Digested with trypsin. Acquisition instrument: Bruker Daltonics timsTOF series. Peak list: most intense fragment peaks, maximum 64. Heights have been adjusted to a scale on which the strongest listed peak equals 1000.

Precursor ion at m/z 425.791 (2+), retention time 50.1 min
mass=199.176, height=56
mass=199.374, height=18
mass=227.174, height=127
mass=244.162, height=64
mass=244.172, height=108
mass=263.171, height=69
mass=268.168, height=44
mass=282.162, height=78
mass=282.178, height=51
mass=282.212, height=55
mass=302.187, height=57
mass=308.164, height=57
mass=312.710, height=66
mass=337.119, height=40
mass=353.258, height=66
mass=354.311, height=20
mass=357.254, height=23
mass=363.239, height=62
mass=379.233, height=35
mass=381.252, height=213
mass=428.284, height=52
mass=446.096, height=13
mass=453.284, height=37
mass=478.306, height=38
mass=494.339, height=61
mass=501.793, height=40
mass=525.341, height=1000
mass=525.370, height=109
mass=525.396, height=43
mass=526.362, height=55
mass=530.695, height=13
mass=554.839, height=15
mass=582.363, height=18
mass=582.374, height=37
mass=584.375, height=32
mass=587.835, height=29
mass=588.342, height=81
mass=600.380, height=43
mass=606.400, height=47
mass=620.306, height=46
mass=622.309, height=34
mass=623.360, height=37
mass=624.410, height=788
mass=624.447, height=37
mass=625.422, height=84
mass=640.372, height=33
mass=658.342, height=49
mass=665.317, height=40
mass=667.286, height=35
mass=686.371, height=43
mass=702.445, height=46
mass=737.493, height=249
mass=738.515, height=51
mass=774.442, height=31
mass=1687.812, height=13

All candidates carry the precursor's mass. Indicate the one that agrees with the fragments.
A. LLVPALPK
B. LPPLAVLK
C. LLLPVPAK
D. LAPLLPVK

(A)
Matching the b and y ions to the spectrum gives 10 for A, 1 for B, 4 for C and 2 for D.

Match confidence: 0.99
Peaks accounted for: 227.174 is b2; 244.162 is y2; 263.171 is y5++; 268.168 is internal VPA; 312.710 is y6++; 357.254 is y3; 379.233 is internal PALP; 381.252 is internal LVPA; 428.284 is y4; 494.339 is b5; 525.341 is y5; 624.410 is y6; 737.493 is y7